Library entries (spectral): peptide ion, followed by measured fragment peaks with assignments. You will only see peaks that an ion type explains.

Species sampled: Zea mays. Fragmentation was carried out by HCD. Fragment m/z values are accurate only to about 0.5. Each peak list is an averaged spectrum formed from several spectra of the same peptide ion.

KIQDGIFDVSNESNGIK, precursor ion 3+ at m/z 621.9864
1. m=147.2 i=137 "y1"
2. m=317.3 i=133 "y3"
3. m=352.3 i=56 "b3-H2O"
4. m=370.3 i=158 "b3"
5. m=371.3 i=43 "b3 13C"
6. m=414.3 i=177 "y4-NH3"
7. m=415.3 i=46 "y4-NH3 13C"
8. m=431.3 i=123 "y4"
9. m=485.4 i=230 "b4"
10. m=486.4 i=62 "b4 13C"
11. m=501.4 i=55 "y5-NH3"
12. m=518.4 i=373 "y5"
13. m=519.4 i=95 "y5 13C"
14. m=524.4 i=47 "b5-H2O"
15. m=542.4 i=129 "b5"
16. m=627.5 i=121 "a6"
17. m=629.4 i=115 "y6-H2O"
18. m=637.5 i=101 "b6-H2O"
19. m=638.5 i=108 "b6-NH3"
20. m=639.4 i=42 "b6-NH3 13C"
21. m=647.4 i=274 "y6"
22. m=648.5 i=91 "y6 13C"
23. m=655.5 i=634 "b6"
24. m=656.5 i=193 "b6 13C"
25. m=744.4 i=126 "y7-NH3"
26. m=745.5 i=43 "y7-NH3 13C"
27. m=761.5 i=459 "y7"
28. m=762.5 i=170 "y7 13C"
29. m=785.5 i=45 "b7-NH3"
30. m=802.6 i=161 "b7"
31. m=803.5 i=65 "b7 13C"
32. m=830.5 i=85 "y8-H2O"
33. m=831.5 i=253 "y8-NH3"
34. m=832.5 i=74 "y8-NH3 13C"
35. m=848.5 i=1000 "y8"
36. m=849.5 i=357 "y8 13C"
37. m=899.5 i=55 "b8-H2O"
38. m=917.6 i=962 "b8"
39. m=918.6 i=378 "b8 13C"
40. m=947.6 i=133 "y9"
41. m=948.5 i=57 "y9 13C"
42. m=1016.6 i=103 "b9"
43. m=1017.6 i=53 "b9 13C"
44. m=1062.5 i=123 "y10"
45. m=1063.5 i=55 "y10 13C"
Estimated confidence: 0.99